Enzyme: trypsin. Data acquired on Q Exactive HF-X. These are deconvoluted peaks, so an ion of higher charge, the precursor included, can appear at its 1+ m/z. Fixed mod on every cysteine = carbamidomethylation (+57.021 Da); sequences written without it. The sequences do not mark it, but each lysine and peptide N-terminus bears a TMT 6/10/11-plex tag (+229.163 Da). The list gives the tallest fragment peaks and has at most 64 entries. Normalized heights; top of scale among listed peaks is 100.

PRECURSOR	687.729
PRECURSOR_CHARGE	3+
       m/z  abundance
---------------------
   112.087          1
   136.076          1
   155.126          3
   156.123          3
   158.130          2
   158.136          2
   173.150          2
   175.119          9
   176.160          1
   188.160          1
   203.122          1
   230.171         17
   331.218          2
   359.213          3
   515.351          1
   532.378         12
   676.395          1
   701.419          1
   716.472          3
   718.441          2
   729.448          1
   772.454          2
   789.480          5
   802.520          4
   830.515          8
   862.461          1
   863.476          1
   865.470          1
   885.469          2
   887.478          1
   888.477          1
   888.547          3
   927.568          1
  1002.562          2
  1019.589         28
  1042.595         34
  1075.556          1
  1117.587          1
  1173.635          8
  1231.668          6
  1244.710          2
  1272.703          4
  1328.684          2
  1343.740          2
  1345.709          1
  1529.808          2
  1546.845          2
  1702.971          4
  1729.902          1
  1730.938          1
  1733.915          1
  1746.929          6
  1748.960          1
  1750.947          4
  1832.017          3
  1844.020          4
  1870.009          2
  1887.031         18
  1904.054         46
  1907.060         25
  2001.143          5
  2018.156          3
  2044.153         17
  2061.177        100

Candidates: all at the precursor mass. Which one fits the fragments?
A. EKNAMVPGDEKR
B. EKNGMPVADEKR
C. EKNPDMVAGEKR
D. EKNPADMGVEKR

C.

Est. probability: 99%
Labelled peaks: 175.12 is y1, 532.38 is y2, 718.44 is y4, 789.48 is y5, 888.55 is y6, 1019.59 is y7, 1231.67 is y9, 1345.71 is y10, 1702.97 is y11, 359.21 is b1, 716.47 is b2, 830.52 is b3, 927.57 is b4, 1042.60 is b5, 1173.64 is b6, 1272.70 is b7, 1343.74 is b8, 1529.81 is b10, 515.35 is y2-NH3, 701.42 is y4-NH3, 772.45 is y5-NH3, 1002.56 is y7-NH3, 1117.59 is y8-NH3, 1328.68 is y10-NH3, 802.52 is a3, 1244.71 is a7, 2061.18 is prec, 112.09 is imm R-NH3, 230.17 is intact tag